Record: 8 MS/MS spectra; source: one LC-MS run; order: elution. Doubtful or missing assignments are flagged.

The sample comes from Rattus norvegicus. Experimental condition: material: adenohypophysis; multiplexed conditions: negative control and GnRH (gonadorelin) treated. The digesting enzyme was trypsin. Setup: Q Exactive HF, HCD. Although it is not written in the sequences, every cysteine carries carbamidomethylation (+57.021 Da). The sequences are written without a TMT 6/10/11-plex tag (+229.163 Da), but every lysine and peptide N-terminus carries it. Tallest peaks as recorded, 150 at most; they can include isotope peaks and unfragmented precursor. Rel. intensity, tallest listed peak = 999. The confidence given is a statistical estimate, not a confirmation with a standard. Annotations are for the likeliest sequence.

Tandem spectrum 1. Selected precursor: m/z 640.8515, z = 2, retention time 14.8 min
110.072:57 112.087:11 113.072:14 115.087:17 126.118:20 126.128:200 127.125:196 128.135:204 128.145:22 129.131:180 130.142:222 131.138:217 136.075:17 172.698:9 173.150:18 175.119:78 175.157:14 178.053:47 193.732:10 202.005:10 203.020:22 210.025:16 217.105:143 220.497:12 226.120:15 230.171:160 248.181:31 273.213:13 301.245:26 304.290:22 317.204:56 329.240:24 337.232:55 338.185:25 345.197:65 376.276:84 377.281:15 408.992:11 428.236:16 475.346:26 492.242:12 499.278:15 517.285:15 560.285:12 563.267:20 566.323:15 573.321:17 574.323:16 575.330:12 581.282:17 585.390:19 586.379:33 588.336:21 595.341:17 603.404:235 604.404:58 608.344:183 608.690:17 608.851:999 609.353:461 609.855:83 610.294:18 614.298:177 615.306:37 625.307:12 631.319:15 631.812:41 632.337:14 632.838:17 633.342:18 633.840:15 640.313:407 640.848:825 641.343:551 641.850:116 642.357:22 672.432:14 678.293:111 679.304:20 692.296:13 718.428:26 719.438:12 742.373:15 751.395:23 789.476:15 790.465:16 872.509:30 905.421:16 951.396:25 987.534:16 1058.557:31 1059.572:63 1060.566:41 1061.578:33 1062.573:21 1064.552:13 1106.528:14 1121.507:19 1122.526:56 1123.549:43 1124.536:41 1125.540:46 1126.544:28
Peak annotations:
126.118 → reporter ion
126.128 → reporter ion
127.125 → reporter ion
128.135 → reporter ion
129.131 → reporter ion
130.142 → reporter ion
131.138 → reporter ion
230.171 → intact tag
317.204 → a1
345.197 → b1
376.276 → y1
377.281 → y1 isotope
428.236 → b2-CH4SO
475.346 → y2
492.242 → b2
563.267 → b3
585.390 → y3-H2O
586.379 → y3-NH3
603.404 → y3
604.404 → y3 isotope
608.851 → precursor-CH4SO^2+
609.353 → precursor-CH4SO^2+ isotope
609.855 → precursor-CH4SO^2+ 2nd isotope
614.298 → b4-CH4SO
615.306 → b4-CH4SO isotope
632.337 → precursor-NH3^2+
632.838 → precursor-NH3^2+ isotope
633.342 → precursor-NH3^2+ 2nd isotope
633.840 → precursor-NH3^2+ 3rd isotope
640.848 → precursor^2+
678.293 → b4
718.428 → y4
719.438 → y4 isotope
789.476 → y5
872.509 → y6-CH4SO
905.421 → b6
Rank 1: DM(+15.99)AN(+0.98)QVK (prob. 0.99)
Mods: oxidation on M2 and deamidation on N4 | Elemental formula: C48[13C]8H95N11[15N]2O18S | Matched intensity: 63% | Taxon: Rattus norvegicus

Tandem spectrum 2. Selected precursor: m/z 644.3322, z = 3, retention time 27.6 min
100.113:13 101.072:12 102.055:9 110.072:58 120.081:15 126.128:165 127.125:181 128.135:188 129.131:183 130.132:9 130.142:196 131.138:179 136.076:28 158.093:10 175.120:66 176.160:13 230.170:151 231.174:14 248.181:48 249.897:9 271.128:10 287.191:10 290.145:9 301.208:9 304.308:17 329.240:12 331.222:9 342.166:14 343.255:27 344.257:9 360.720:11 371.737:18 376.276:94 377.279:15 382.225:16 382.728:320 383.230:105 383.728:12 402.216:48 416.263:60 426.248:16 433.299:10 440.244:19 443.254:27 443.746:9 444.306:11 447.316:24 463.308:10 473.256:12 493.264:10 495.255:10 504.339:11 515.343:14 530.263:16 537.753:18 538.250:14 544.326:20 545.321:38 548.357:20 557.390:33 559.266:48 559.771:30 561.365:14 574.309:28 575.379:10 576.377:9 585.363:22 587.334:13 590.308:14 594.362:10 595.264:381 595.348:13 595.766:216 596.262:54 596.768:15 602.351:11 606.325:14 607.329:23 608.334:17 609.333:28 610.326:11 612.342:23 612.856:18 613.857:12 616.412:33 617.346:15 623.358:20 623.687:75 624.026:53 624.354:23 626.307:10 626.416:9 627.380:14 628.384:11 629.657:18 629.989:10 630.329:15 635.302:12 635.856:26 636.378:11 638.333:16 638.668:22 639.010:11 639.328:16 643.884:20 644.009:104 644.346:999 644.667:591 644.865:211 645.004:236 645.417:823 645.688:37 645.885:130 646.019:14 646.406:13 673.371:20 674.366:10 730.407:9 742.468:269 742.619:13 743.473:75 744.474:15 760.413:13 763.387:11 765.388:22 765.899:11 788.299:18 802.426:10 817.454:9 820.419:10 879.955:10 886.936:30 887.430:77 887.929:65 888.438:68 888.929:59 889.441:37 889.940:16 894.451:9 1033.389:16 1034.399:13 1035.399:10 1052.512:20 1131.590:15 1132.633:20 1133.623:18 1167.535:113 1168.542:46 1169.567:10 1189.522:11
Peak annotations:
102.055 → immonium E
126.128 → reporter ion
127.125 → reporter ion
128.135 → reporter ion
129.131 → reporter ion
130.132 → reporter ion
130.142 → reporter ion
131.138 → reporter ion
136.076 → immonium Y
230.170 → intact tag
231.174 → intact tag isotope
287.191 → b1
371.737 → y5^2+
376.276 → y1
377.279 → y1 isotope
402.216 → b2
440.244 → y6^2+
447.316 → y2
473.256 → b3
548.357 → y3
574.309 → b4
638.333 → precursor-H2O^3+
638.668 → precursor-H2O^3+ isotope
673.371 → b5
742.468 → y5
743.473 → y5 isotope
744.474 → y5 2nd isotope
760.413 → b6
765.388 → y12^2+
1052.512 → b8
1189.522 → b9
Rank 1: GDATVSYEDPPTAK plus a sodium ion in place of a proton (+21.982 Da), site not determined (prob. 0.90)
Taxon: Rattus norvegicus

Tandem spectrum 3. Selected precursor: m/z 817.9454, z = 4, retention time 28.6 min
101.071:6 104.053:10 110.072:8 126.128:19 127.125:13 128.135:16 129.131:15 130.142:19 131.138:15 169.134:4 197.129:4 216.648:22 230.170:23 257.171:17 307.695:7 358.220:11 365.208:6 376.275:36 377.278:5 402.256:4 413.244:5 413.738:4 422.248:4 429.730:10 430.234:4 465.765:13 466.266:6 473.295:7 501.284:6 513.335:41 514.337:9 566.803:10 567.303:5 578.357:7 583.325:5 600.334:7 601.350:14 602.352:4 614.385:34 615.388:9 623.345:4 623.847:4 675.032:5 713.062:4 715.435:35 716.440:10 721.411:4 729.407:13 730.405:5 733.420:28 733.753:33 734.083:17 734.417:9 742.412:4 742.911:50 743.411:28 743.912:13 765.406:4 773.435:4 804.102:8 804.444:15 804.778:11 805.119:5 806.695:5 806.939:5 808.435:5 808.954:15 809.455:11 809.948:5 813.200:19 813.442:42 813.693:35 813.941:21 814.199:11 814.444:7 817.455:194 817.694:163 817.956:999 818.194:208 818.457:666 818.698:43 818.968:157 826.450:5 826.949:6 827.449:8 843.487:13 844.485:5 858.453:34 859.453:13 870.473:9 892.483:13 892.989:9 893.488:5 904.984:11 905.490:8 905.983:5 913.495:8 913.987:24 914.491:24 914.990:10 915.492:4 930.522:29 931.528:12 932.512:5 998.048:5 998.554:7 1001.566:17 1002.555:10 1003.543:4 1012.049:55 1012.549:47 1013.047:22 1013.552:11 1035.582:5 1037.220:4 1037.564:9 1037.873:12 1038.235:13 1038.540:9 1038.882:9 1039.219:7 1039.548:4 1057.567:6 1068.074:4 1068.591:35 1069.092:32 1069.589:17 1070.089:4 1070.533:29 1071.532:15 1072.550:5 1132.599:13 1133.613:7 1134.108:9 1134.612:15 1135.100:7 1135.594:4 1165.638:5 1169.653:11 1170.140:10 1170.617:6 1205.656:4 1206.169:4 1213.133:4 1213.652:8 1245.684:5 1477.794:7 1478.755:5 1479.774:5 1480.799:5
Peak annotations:
101.071 → immonium Q
104.053 → immonium M
110.072 → immonium H
126.128 → reporter ion
127.125 → reporter ion
128.135 → reporter ion
129.131 → reporter ion
130.142 → reporter ion
131.138 → reporter ion
169.134 → internal PV-CO
197.129 → internal PV
230.170 → intact tag
257.171 → y2^2+
307.695 → y3^2+
358.220 → y4^2+
376.275 → y1
377.278 → y1 isotope
402.256 → b2
413.244 → y5-H2O^2+
413.738 → y5-NH3^2+
422.248 → y5^2+
465.765 → y6^2+
466.266 → y6^2+ isotope
473.295 → b3
501.284 → y7^2+
513.335 → y2
514.337 → y2 isotope
566.803 → y8^2+
567.303 → y8^2+ isotope
601.350 → b4
602.352 → b4 isotope
614.385 → y3
615.388 → y3 isotope
623.345 → y9^2+
623.847 → y9^2+ isotope
715.435 → y4
716.440 → y4 isotope
721.411 → y11^2+
729.407 → b5
730.405 → b5 isotope
733.420 → y17^3+
733.753 → y17^3+ isotope
734.083 → y17^3+ 2nd isotope
734.417 → y17^3+ 3rd isotope
742.911 → b10^2+
743.411 → b10^2+ isotope
743.912 → b10^2+ 2nd isotope
804.102 → y19^3+
808.435 → y13^2+
813.200 → precursor-H2O^4+
813.442 → precursor-NH3^4+
813.693 → precursor-NH3^4+ isotope
813.941 → precursor-NH3^4+ 2nd isotope
814.199 → precursor-NH3^4+ 3rd isotope
817.694 → precursor^4+
826.450 → y5-NH3
826.949 → b12^2+
827.449 → b12^2+ isotope
843.487 → y5
844.485 → y5 isotope
858.453 → b6
859.453 → b6 isotope
870.473 → b13^2+
892.483 → y15^2+
892.989 → y15^2+ isotope
893.488 → y15^2+ 2nd isotope
904.984 → b14-H2O^2+
905.490 → b14-H2O^2+ isotope
913.495 → y6-NH3
913.987 → b14^2+
914.491 → b14^2+ isotope
914.990 → b14^2+ 2nd isotope
915.492 → b14^2+ 3rd isotope
930.522 → y6
931.528 → y6 isotope
932.512 → y22^3+
1001.566 → y7
1003.543 → b16-NH3^2+
1012.049 → b16^2+
1012.549 → b16^2+ isotope
1013.047 → b16^2+ 2nd isotope
1013.552 → b16^2+ 3rd isotope
1068.591 → b17^2+
1069.092 → b17^2+ isotope
1069.589 → b17^2+ 2nd isotope
1070.089 → b17^2+ 3rd isotope
1070.533 → b8
1071.532 → b8 isotope
1132.599 → y8
1205.656 → y19^2+
1213.133 → b20^2+
1245.684 → y9
Rank 1: ATAQQEPDGKPASSPVIMASQTTHK via the M+1 peak (prob. 0.99)
Mods: only the fixed ones | Elemental formula: C132[13C]12H238N35[15N]3O45S | Matched intensity: 37% | Taxon: Rattus norvegicus

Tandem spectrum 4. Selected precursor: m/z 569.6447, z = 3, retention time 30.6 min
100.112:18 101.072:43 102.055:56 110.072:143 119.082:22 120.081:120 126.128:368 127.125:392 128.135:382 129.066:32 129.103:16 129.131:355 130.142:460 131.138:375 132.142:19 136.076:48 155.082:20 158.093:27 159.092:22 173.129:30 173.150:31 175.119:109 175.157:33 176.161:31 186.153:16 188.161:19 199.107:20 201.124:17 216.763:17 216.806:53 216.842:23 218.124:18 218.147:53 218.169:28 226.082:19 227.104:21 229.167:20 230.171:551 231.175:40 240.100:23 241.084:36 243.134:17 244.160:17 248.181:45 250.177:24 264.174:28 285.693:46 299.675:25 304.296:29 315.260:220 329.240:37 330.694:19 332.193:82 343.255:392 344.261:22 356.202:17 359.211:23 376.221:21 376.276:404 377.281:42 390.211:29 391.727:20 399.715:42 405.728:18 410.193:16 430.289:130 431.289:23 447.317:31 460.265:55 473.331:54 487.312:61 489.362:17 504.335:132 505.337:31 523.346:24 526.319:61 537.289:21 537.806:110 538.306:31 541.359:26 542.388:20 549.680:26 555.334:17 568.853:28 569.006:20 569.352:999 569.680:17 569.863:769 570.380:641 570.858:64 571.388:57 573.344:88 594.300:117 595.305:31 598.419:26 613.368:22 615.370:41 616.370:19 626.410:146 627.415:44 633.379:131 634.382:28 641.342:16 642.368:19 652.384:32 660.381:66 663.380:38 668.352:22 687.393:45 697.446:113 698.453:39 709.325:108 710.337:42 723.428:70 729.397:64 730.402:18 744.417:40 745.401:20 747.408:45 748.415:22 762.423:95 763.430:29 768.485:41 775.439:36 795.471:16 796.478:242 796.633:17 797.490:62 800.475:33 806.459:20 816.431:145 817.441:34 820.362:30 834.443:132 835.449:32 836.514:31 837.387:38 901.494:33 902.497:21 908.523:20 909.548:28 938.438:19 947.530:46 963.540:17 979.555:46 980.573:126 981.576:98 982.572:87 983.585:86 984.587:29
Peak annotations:
101.072 → immonium Q
120.081 → immonium F
126.128 → reporter ion
127.125 → reporter ion
128.135 → reporter ion
129.131 → reporter ion
130.142 → reporter ion
131.138 → reporter ion
132.142 → reporter ion isotope
158.093 → y1-NH3
175.119 → y1
230.171 → intact tag
231.175 → intact tag isotope
329.240 → b1
390.211 → y3
410.193 → y7-H2O^2+
430.289 → b2
431.289 → b2 isotope
594.300 → y5
595.305 → y5 isotope
598.419 → a4
626.410 → b4
627.415 → b4 isotope
697.446 → b5
698.453 → b5 isotope
709.325 → y6
768.485 → b6
820.362 → y7-NH3
837.387 → y7
938.438 → y8
980.573 → b8-NH3
981.576 → b8-NH3 isotope
982.572 → b8-NH3 2nd isotope
Rank 1: VTPVAATQDGFTNR via the M+1 peak (prob. 0.99)
Mods: only the fixed ones | Elemental formula: C71[13C]4H121N20[15N]O24 | Matched intensity: 37% | Taxon: Rattus norvegicus

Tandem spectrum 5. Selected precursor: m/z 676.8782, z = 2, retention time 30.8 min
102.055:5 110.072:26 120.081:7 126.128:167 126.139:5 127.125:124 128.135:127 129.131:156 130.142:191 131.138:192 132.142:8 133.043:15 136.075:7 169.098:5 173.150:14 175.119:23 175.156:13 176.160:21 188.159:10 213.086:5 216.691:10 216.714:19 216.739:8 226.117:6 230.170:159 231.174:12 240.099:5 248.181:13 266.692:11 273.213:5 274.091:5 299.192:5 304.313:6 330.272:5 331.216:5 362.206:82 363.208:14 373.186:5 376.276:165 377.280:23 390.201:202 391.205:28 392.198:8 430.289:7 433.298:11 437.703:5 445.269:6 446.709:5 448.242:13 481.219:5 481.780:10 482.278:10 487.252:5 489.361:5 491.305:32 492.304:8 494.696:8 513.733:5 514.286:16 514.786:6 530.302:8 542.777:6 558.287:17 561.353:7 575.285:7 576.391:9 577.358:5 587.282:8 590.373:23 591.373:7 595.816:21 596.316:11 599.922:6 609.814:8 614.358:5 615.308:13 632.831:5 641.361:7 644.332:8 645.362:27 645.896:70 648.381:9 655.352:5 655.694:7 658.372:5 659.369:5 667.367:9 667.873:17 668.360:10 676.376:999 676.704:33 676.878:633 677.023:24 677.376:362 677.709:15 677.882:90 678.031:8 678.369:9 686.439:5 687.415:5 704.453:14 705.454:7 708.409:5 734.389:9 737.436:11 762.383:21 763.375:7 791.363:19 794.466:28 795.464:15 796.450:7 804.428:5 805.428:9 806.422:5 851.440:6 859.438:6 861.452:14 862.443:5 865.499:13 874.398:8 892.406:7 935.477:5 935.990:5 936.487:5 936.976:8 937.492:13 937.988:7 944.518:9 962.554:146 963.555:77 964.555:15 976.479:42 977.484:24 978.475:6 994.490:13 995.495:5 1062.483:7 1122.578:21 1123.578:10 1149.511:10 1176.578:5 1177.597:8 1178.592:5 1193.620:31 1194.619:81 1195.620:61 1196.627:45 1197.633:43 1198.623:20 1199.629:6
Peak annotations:
120.081 → immonium F
126.128 → reporter ion
127.125 → reporter ion
128.135 → reporter ion
129.131 → reporter ion
130.142 → reporter ion
131.138 → reporter ion
132.142 → reporter ion isotope
133.043 → immonium C(cam)
169.098 → internal PA
226.117 → internal PAG
230.170 → intact tag
231.174 → intact tag isotope
362.206 → a1
363.208 → a1 isotope
373.186 → internal PAGF
376.276 → y1
377.280 → y1 isotope
390.201 → b1
391.205 → b1 isotope
481.780 → y7^2+
482.278 → y7^2+ isotope
487.252 → b2
491.305 → y2
492.304 → y2 isotope
530.302 → a3
558.287 → b3
587.282 → internal PAGFVD
590.373 → y3
591.373 → y3 isotope
615.308 → b4
667.367 → precursor-H2O^2+
667.873 → precursor-NH3^2+
676.376 → precursor^2+
676.878 → precursor^2+ isotope
677.376 → precursor^2+ 2nd isotope
677.882 → precursor^2+ 3rd isotope
734.389 → a5
737.436 → y4
762.383 → b5
794.466 → y5
795.464 → y5 isotope
861.452 → b6
865.499 → y6
962.554 → y7
963.555 → y7 isotope
964.555 → y7 2nd isotope
976.479 → b7
977.484 → b7 isotope
Rank 1: CPAGFVDK via the M+1 peak (prob. 0.99)
Mods: only the fixed ones | Elemental formula: C55[13C]8H100N12[15N]2O16S | Matched intensity: 78% | Taxon: Rattus norvegicus

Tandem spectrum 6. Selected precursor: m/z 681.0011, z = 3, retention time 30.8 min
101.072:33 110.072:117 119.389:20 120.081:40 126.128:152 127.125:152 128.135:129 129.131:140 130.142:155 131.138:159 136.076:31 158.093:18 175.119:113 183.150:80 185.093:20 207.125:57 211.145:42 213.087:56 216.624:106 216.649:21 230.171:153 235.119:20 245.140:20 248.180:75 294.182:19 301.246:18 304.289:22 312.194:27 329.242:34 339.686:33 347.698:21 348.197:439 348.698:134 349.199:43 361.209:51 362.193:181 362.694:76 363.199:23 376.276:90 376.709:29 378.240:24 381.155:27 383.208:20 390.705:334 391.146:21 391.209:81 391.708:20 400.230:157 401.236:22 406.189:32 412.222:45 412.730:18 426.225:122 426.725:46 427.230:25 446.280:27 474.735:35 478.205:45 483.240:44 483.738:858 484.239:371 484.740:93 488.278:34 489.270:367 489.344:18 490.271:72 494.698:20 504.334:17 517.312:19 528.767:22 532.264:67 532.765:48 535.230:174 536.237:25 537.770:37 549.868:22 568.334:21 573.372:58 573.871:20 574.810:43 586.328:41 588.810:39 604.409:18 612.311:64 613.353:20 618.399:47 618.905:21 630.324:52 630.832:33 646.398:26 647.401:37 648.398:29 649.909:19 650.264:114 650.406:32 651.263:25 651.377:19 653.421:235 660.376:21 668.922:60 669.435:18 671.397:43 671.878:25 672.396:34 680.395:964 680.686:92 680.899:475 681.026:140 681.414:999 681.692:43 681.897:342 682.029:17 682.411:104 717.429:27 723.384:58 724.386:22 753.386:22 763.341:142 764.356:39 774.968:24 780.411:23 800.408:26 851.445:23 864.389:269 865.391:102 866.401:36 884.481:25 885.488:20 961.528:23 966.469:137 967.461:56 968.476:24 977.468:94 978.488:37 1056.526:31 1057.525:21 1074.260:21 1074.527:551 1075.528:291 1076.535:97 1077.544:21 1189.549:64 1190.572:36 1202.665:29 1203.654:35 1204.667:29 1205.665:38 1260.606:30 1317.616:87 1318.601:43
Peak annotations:
101.072 → immonium Q
110.072 → immonium H
126.128 → reporter ion
127.125 → reporter ion
128.135 → reporter ion
129.131 → reporter ion
130.142 → reporter ion
131.138 → reporter ion
158.093 → y1-NH3
175.119 → y1
183.150 → internal PL-CO
185.093 → internal DP-CO
207.125 → internal PH-CO
211.145 → internal PL
213.087 → internal DP
230.171 → intact tag
235.119 → internal PH
294.182 → internal PLT-H2O
312.194 → internal PLT
361.209 → b1
362.193 → b4^2+
362.694 → b4^2+ isotope
363.199 → b4^2+ 2nd isotope
381.155 → internal HGAD
390.705 → b5^2+
391.209 → b5^2+ isotope
391.708 → b5^2+ 2nd isotope
406.189 → y3
426.225 → b6^2+
426.725 → b6^2+ isotope
427.230 → b6^2+ 2nd isotope
474.735 → b7-H2O^2+
478.205 → internal PHGAD
483.738 → b7^2+
484.239 → b7^2+ isotope
484.740 → b7^2+ 2nd isotope
489.270 → b2
490.271 → b2 isotope
528.767 → y9-H2O^2+
532.264 → b8^2+
532.765 → b8^2+ isotope
535.230 → y4
536.237 → y4 isotope
537.770 → y9^2+
586.328 → b3
588.810 → b9^2+
630.324 → b10-H2O^2+
630.832 → b10-H2O^2+ isotope
650.264 → y5
651.263 → y5 isotope
723.384 → b4
724.386 → b4 isotope
753.386 → b12^2+
763.341 → y6
780.411 → b5
851.445 → b6
864.389 → y7
865.391 → y7 isotope
866.401 → y7 2nd isotope
966.469 → b7
977.468 → y8
1056.526 → y9-H2O
1057.525 → y9-H2O isotope
1074.527 → y9
1075.528 → y9 isotope
1076.535 → y9 2nd isotope
1077.544 → y9 3rd isotope
1189.549 → y10
1260.606 → y11
1317.616 → y12
Rank 1: MQPHGADPLTLDECAR via the M+1 peak (prob. 0.99)
Mods: only the fixed ones | Elemental formula: C82[13C]4H139N24[15N]O28S2 | Matched intensity: 54% | Taxon: Rattus norvegicus

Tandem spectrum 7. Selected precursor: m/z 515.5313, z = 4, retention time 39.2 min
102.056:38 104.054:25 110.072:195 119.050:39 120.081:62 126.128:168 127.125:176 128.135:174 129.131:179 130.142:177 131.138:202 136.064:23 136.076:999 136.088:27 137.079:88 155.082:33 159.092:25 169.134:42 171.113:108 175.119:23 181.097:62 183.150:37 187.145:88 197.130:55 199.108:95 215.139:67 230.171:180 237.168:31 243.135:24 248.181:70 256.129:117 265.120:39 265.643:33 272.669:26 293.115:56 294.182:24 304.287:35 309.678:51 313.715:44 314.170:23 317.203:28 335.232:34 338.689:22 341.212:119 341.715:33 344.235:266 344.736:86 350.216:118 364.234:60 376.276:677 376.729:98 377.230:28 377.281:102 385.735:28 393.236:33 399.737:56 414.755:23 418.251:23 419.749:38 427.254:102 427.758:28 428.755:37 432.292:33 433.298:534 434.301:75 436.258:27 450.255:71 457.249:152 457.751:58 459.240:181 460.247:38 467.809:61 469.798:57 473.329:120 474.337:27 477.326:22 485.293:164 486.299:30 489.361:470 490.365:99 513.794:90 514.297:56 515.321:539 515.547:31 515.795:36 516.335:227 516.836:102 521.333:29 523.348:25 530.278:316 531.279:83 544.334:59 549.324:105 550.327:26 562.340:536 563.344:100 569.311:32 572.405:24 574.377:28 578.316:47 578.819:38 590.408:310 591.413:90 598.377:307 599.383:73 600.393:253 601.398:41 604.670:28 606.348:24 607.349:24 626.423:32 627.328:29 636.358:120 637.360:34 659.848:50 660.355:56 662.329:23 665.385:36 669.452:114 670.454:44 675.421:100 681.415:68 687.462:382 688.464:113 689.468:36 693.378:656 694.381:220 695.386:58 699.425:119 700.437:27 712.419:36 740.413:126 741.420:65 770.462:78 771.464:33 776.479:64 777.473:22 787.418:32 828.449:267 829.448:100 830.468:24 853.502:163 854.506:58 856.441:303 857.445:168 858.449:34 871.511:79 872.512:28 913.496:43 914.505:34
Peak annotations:
102.056 → immonium E
110.072 → immonium H
126.128 → reporter ion
127.125 → reporter ion
128.135 → reporter ion
129.131 → reporter ion
130.142 → reporter ion
131.138 → reporter ion
136.076 → immonium Y
137.079 → immonium Y isotope
230.171 → intact tag
313.715 → y3^2+
376.276 → y1
377.281 → y1 isotope
399.737 → y5^2+
457.249 → y6^2+
457.751 → y6^2+ isotope
459.240 → b2
460.247 → b2 isotope
489.361 → y2
490.365 → y2 isotope
513.794 → y7^2+
514.297 → y7^2+ isotope
530.278 → b3
531.279 → b3 isotope
569.311 → y8-H2O^2+
578.316 → y8^2+
578.819 → y8^2+ isotope
626.423 → y3
627.328 → b4
659.848 → y9^2+
660.355 → y9^2+ isotope
712.419 → a5
740.413 → b5
741.420 → b5 isotope
913.496 → y6
914.505 → y6 isotope
Rank 1: NDAPLYEIN(+0.98)GDHLK via the M+1 peak (prob. 0.90)
Mods: deamidation on N9 | Elemental formula: C86[13C]8H146N20[15N]2O29 | Matched intensity: 35% | Taxon: Rattus norvegicus

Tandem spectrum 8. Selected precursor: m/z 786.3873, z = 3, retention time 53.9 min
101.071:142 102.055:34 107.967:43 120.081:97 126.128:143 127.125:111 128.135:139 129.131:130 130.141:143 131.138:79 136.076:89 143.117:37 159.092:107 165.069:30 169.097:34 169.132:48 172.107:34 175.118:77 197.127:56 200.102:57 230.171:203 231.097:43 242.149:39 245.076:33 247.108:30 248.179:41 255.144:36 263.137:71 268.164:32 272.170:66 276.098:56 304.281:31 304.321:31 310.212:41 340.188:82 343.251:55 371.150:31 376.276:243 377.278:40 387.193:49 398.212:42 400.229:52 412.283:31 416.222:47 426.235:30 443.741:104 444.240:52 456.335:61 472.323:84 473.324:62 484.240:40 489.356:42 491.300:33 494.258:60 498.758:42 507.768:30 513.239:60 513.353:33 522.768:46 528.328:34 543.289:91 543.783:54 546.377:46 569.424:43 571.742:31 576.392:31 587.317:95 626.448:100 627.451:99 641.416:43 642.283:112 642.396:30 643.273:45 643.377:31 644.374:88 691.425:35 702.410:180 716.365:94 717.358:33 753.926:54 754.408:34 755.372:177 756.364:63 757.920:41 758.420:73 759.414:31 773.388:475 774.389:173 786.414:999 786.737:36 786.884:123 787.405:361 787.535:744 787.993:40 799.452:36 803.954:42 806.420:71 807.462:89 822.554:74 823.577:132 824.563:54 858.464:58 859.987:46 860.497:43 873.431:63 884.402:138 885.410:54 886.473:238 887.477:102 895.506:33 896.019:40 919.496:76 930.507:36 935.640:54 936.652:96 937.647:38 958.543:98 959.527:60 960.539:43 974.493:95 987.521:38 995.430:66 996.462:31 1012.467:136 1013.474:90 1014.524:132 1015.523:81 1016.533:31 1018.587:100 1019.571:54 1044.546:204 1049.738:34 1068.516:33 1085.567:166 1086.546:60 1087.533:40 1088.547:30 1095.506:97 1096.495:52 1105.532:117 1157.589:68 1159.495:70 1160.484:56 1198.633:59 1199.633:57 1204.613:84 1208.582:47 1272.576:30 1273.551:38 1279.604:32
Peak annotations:
101.071 → immonium Q
102.055 → immonium E
126.128 → reporter ion
127.125 → reporter ion
128.135 → reporter ion
129.131 → reporter ion
130.141 → reporter ion
131.138 → reporter ion
175.118 → y1
200.102 → y4-NH3^2+
230.171 → intact tag
255.144 → y2-NH3
272.170 → y2
398.212 → y4-H2O
416.222 → y4
513.239 → y5
571.742 → y10-NH3^2+
587.317 → b3
642.283 → y6
716.365 → b4
755.372 → y7
773.388 → b5
774.389 → b5 isotope
884.402 → y8
885.410 → y8 isotope
886.473 → b6
887.477 → b6 isotope
995.430 → y9-NH3
1012.467 → y9
1013.474 → y9 isotope
1014.524 → b7
1015.523 → b7 isotope
1016.533 → b7 2nd isotope
1068.516 → b8-NH3
1085.567 → b8
1095.506 → y10-CH4SO
1159.495 → y10
1198.633 → b9
1199.633 → b9 isotope
1208.582 → y11-CH4SO
1272.576 → y11
Rank 1: DLEEGIQALM(+15.99)QELED(-18.01)GSPR (prob. 0.70); DLEEGIQALM(+15.99)QELEDGS(-18.01)PR (prob. 0.15)
Taxon: Rattus norvegicus